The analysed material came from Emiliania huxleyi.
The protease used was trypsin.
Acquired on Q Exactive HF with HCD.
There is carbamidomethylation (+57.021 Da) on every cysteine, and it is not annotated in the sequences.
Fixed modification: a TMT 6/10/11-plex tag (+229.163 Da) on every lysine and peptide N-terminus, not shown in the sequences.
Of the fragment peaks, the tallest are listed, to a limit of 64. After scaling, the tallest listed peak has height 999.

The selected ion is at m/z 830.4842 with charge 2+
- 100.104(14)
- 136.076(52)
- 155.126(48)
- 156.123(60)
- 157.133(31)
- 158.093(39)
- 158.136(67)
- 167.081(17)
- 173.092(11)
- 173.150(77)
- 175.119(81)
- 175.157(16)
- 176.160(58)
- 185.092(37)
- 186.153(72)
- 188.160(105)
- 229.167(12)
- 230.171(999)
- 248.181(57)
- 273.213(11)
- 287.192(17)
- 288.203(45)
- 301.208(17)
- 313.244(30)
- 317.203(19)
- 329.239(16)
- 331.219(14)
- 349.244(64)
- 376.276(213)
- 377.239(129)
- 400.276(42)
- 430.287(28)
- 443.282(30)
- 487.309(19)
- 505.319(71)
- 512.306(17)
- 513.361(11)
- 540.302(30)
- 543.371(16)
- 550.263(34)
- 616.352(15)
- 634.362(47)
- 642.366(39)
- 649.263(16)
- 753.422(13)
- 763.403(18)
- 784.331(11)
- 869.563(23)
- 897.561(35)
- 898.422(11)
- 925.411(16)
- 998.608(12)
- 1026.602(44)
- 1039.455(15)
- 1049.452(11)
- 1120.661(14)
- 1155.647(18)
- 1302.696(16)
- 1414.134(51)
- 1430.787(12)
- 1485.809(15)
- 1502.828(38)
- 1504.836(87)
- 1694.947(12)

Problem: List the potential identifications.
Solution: FYKEEEK - firm, 99%

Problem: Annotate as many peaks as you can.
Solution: 376.276 [y_1], 505.319 [y_2], 634.362 [y_3], 763.403 [y_4], 1120.661 [y_5], 642.366 [y_6(2+)], 377.239 [b_1], 540.302 [b_2], 897.561 [b_3], 1026.602 [b_4], 1155.647 [b_5], 487.309 [y_2-18], 616.352 [y_3-18], 349.244 [a_1], 512.306 [a_2], 869.563 [a_3], 998.608 [a_4], 136.076 [imm(Y)], 230.171 [whole tag]

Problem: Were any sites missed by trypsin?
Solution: Yes, 1; the enzyme did not cut after K3.

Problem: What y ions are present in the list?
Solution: y1, y2, y3, y4, y5 and y6.

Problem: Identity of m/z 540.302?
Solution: Peak m/z 540.302 -> b_2: the first 2 residues (FY), charge 1+.

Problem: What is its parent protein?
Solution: Phosphoglycerate kinase (PGK_1, R1FZ52), residues 158 to 164.